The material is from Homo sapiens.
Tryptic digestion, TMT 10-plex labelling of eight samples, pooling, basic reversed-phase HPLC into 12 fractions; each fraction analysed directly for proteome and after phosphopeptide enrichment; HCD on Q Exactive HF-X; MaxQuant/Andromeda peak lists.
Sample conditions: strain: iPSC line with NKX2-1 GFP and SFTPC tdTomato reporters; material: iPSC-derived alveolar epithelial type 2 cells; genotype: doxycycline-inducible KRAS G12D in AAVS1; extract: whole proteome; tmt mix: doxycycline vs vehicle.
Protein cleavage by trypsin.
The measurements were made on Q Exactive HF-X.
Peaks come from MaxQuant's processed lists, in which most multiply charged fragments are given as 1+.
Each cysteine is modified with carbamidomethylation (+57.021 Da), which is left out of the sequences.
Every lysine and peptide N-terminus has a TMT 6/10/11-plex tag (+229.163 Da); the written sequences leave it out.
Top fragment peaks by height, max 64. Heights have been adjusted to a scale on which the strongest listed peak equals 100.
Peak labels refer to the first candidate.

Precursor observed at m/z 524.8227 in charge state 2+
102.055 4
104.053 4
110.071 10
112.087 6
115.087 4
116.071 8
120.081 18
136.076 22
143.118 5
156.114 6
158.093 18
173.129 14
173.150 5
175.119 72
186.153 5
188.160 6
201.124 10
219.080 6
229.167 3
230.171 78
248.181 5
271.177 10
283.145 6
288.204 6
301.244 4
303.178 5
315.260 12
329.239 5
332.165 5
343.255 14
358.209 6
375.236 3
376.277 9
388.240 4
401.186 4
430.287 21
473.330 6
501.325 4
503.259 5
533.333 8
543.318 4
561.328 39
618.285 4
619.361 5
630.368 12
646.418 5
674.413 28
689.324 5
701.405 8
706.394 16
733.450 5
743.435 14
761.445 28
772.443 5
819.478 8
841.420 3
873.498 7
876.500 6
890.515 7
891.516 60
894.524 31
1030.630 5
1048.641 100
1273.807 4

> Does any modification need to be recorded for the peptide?
No, there is none to report.

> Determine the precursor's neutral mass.
With 1.00728 as the proton mass, (m/z − 1.00728) × 2 = 1047.631 Da.

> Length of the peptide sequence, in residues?
Residue count: 7.

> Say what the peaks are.
- 1048.641: precursor
- 230.171: cleaved tag
- 175.119: y(1)
- 561.328: b(3)
- 761.445: b(5)
- 674.413: b(4)
- 430.287: b(2)
- 158.093: y(1)-NH3
- 706.394: y(6)
- 343.255: b(1)
- 743.435: b(5)-H2O
- 315.260: a(1)
- 271.177: y(2)-NH3
- 533.333: a(3)
- 112.087: imm. R-NH3
- 358.209: y(3)-NH3
- 288.204: y(2)
- 733.450: a(5)
- 332.165: int SML
- 619.361: y(5)
- 646.418: a(4)
- 104.053: imm. M
- 543.318: b(3)-H2O
- 375.236: y(3)

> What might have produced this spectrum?
LSMLSIR (99%)

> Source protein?
Leucine-rich repeat protein SHOC-2 (SHOC2, Q9UQ13), residues 217 to 223.

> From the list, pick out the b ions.
b1, b2, b3, b4 and b5.